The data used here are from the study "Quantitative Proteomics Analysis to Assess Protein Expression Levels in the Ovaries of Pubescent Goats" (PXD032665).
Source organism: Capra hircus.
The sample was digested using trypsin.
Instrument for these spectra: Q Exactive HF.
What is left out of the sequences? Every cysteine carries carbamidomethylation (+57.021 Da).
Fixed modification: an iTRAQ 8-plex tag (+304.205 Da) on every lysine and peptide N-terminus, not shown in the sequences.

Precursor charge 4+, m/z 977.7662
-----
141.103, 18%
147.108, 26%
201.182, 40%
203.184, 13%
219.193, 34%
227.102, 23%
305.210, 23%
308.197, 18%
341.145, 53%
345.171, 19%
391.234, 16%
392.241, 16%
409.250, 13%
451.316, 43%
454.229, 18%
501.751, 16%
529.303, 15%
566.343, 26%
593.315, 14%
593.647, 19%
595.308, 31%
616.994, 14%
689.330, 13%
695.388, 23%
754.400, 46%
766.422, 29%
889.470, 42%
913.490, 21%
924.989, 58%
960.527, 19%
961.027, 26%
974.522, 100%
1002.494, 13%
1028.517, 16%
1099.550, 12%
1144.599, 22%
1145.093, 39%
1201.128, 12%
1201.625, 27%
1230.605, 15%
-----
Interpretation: SHCIAEIDKDAVPENLPPLTADFAEDK
Certainty: 99%
Monoisotopic mass: 3907.0441 Da
Precursor mass error: -2.2 ppm
Matched intensity: 80%
Bonds covered: 17 of 26
Neutral mass: 3907.036 Da
Residues the ladder does not order: I4-E6, I7-D8, K9-D10, P13-N15, P17-T20
Explained peaks:
| m/z | ion |
|---|---|
| 227.102 | PE internal |
| 305.210 | cleaved tag |
| 308.197 | LPP internal |
| 341.145 | PEN internal |
| 345.171 | b3 2+ |
| 392.241 | b1 |
| 451.316 | y1 |
| 454.229 | PENL internal |
| 501.751 | b6 2+ |
| 529.303 | b2 |
| 566.343 | y2 |
| 593.315 | b10 3+ |
| 593.647 | b10 3+ isotope |
| 595.308 | PPLTAD internal |
| 616.994 | b11 3+ |
| 689.330 | b3 |
| 695.388 | y3 |
| 754.400 | y11 2+ |
| 766.422 | y4 |
| 889.470 | b10 2+ |
| 913.490 | y5 |
| 924.989 | b11 2+ |
| 974.522 | b12 2+ |
| 1002.494 | b6 |
| 1028.517 | y6 |
| 1099.550 | y7 |
| 1144.599 | b15 2+ |
| 1145.093 | b15 2+ isotope |
| 1201.128 | b16 2+ |
| 1201.625 | b16 2+ isotope |
| 1230.605 | b8 |